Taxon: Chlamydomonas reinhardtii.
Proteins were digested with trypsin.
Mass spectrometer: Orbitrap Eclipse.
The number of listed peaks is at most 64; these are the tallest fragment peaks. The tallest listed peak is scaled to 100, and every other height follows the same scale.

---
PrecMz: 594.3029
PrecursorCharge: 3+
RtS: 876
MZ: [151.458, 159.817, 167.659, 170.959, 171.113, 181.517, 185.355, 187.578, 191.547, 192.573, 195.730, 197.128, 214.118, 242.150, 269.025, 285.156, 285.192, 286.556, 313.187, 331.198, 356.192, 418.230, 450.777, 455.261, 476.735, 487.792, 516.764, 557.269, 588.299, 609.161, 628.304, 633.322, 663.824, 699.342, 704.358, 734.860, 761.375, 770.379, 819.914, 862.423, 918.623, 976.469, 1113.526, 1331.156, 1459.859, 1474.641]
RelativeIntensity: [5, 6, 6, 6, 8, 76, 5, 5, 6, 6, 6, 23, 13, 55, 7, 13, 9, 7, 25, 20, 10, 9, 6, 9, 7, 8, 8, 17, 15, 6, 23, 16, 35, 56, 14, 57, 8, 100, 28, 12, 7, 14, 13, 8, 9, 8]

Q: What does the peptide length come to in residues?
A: Its length is 21 residues.

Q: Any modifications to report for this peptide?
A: None.

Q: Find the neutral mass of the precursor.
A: The calculation (m/z − 1.00728) × 3 returns 1779.887 Da.

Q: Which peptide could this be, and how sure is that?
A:
1. AAVAAAAAAHNGTAGSASPSK - firm

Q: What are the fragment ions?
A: 331.198 is y3, 418.230 is y4, 633.322 is y7, 704.358 is y8, 862.423 is y10, 976.469 is y11, 1113.526 is y12, 557.269 is y12++, 628.304 is y14++, 663.824 is y15++, 699.342 is y16++, 734.860 is y17++, 770.379 is y18++, 819.914 is y19++, 242.150 is b3, 313.187 is b4, 455.261 is b6, 761.375 is y18-H2O++, 285.192 is a4, 588.299 is p-H2O+++, 171.113 is int. AV, 214.118 is int. AAA, 285.156 is int. AAAA

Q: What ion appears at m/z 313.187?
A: It is b4 at m/z 313.187: the first 4 residues (AAVA), charge 1+.

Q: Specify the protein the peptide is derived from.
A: Uncharacterized protein (CHLRE_08g366900v5, A0A2K3DGY4), residues 86 to 106.